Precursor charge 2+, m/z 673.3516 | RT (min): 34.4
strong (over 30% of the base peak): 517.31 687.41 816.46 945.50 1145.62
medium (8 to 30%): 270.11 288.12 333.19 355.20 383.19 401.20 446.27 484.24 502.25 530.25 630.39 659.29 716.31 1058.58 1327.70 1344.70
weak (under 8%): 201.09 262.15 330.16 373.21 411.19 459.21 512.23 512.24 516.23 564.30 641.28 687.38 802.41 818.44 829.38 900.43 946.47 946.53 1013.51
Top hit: AESLEEGIALASR [near certain]
Formula: C56H96N16O22; Share of listed intensity explained: 86%; Protein's organism: Caulobacter vibrioides
Fragment ions:
201.09: b2
262.15: y2
270.11: b3-H2O
288.12: b3
330.16: int ESL
333.19: y3
383.19: b4-H2O
401.20: b4
446.27: y4
459.21: int ESLE
502.25: a5
512.23: b5-H2O
517.31: y5
530.25: b5
564.30: y11-H2O++
630.39: y6
641.28: b6-H2O
659.29: b6
687.41: y7
716.31: b7
816.46: y8
829.38: b8
900.43: b9
945.50: y9
1013.51: b10
1058.58: y10
1145.62: y11

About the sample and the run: The sample derives from Caulobacter vibrioides NA1000. Digested with trypsin. Data acquired on timsTOF Pro.